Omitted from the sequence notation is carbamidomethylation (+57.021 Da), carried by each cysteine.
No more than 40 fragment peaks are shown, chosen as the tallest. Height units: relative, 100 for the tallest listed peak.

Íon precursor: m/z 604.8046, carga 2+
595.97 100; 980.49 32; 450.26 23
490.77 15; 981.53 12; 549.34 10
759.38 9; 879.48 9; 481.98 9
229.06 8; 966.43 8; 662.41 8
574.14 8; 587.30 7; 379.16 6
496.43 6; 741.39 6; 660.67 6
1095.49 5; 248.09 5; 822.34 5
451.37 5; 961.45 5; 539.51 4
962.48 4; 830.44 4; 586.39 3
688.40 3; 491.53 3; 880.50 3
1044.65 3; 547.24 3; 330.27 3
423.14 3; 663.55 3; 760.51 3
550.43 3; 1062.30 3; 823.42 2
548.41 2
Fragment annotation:
248.09,y_2 +TK
379.16,y_3 +M
450.26,y_4 +A
549.34,y_5 +V
662.41,y_6 +L
822.34,y_7 +C
879.48,y_8 +G
980.49,y_9 +T
490.77,y_9²⁺
1095.49,y_10 +D
229.06,b_2 +ID
330.27,b_3 +T
547.24,b_5 +GC
759.38,b_7 +LV
830.44,b_8 +A
961.45,b_9 +M
481.98,y_9-H2O²⁺
741.39,b_7-H2O
595.97,prec-H2O²⁺
451.37,y_4 iso1
550.43,y_5 iso1
663.55,y_6 iso1
760.51,b_7 iso1
823.42,y_7 iso1
880.50,y_8 iso1
981.53,y_9 iso1
Assignment: IDTGCLVAMTK, probability 0.99
PTMs: only the fixed ones; Molecular formula: C50H89N13O17S2; Precursor mass error: +0.5 ppm; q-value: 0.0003; Taxon: Thermaerobacillus caldiproteolyticus; Measured neutral mass: 1207.595 Da; Residues whose order the peaks leave open: T10-K11

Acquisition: The sample material stems from Thermaerobacillus caldiproteolyticus. The sample: strain: 1A02591; material: culture supernatant (secretome); medium: casein medium (0.3% casein, 0.2% yeast extract, artificial seawater, pH 7.5); time: 12 h growth at 55°C; extract: TCA/acetone precipitated proteins, trypsin digest; genome: JAEILW000000000. Proteolysis: trypsin. Acquisition details: instrument LTQ Orbitrap Elite, fragmentation CID. The fragment scans are low resolution (about ±0.5 m/z).